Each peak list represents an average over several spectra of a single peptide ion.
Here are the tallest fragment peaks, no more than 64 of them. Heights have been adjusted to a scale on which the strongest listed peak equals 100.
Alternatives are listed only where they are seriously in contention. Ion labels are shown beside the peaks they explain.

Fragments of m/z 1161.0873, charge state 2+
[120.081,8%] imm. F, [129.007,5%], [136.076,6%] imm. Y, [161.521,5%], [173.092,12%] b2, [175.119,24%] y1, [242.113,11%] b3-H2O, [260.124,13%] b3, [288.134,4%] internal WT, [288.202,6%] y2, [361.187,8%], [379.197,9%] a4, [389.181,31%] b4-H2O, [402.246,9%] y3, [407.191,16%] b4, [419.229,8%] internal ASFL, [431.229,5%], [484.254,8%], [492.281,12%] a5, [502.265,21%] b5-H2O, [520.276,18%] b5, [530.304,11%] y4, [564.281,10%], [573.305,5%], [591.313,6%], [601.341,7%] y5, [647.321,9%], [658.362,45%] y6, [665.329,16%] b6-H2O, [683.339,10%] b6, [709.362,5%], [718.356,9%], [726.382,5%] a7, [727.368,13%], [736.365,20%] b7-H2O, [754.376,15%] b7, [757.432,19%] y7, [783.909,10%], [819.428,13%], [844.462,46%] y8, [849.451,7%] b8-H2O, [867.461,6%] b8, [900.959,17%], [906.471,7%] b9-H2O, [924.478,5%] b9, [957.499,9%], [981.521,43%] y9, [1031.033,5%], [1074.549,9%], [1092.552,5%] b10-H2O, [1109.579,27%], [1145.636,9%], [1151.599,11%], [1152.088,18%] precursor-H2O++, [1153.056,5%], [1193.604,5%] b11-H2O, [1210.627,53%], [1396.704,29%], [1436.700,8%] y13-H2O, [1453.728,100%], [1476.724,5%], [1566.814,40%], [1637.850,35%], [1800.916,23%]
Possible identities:
- TASFLYALGWTQ(deam)HSVGAQNIR (0.99)
PTMs: deamidation on Q12; Molecular formula: C105H157N29O31; Bond coverage: 17 of 20; Protein match: Formate dehydrogenase-O major subunit (fdoG, P32176); Protein positions: 403-423; Residues whose order the peaks leave open: T1-A2, W10-Q12

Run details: The specimen is from Escherichia coli. Note that fragmentation was by HCD.